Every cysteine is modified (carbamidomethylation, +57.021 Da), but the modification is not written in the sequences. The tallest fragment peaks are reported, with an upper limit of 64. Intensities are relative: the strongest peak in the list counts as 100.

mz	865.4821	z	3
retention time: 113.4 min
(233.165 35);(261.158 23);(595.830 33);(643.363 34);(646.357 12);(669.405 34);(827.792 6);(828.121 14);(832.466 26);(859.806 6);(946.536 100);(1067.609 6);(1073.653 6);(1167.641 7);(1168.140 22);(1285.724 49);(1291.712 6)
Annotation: [(669.405, "y6+"), (832.466, "y7+"), (1073.653, "y9+"), (1285.724, "y11+"), (643.363, "y11++"), (946.536, "y16++"), (1067.609, "y18++"), (1167.641, "y20++"), (261.158, "b2+"), (1291.712, "b11-H2O+"), (646.357, "b11-H2O++"), (233.165, "a2+"), (859.806, "precursor-NH3+++")]
Proposed peptide: IFEANKPMLKHPDKIYPGQVLR (strong)
Molecular formula: C120H192N32O30S | Theoretical neutral mass: 2593.4203 Da | Precursor mass error: +1.6 ppm | Share of listed intensity explained: 82% | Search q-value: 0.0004 | Protein match: Potassium binding protein Kbp (ygaU, Q88R76) | Protein positions: 122-143 | Precursor neutral mass: 2593.424 Da

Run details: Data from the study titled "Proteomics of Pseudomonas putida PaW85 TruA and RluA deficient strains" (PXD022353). The biological source of the sample is Pseudomonas putida KT2440. Sample conditions: strain: PaW85 (KT2440 isogenic); material: whole cells; genotype: truA deletion; medium: M9 glucose + casamino acids; time: mid-log phase. Proteins were subjected to digestion with trypsin. Recorded on LTQ Orbitrap XL.